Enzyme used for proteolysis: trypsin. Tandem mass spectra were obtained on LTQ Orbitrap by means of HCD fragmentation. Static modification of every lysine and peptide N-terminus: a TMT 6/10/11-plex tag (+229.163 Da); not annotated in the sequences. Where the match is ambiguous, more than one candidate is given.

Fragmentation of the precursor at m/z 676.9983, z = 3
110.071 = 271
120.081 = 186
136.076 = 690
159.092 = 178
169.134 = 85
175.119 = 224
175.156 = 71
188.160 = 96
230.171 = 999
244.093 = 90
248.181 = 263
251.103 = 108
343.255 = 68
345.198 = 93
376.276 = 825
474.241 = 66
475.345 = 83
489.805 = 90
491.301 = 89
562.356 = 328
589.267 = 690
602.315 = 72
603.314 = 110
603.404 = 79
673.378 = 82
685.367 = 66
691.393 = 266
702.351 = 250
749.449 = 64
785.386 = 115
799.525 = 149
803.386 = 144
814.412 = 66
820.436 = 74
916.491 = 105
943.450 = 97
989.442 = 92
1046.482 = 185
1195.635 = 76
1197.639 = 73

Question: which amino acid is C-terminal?
Lysine, K.

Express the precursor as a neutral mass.
The calculation (m/z − 1.00728) × 3 returns 2027.973 Da.

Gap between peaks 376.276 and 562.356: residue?
Observed 186.080, residue mass 186.079, matched to tryptophan (W).

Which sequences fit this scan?
DEDLTQDYEEWK, 99%

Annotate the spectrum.
immonium Y 136.076 | immonium W 159.092 | whole tag 230.171 | int. QD 244.093 | b(1) 345.198 | y(1) 376.276 | b(2) 474.241 | y(2) 562.356 | b(3) 589.267 | y(3) 691.393 | b(4) 702.351 | b(5)-H2O 785.386 | y(4) 820.436 | b(7) 1046.482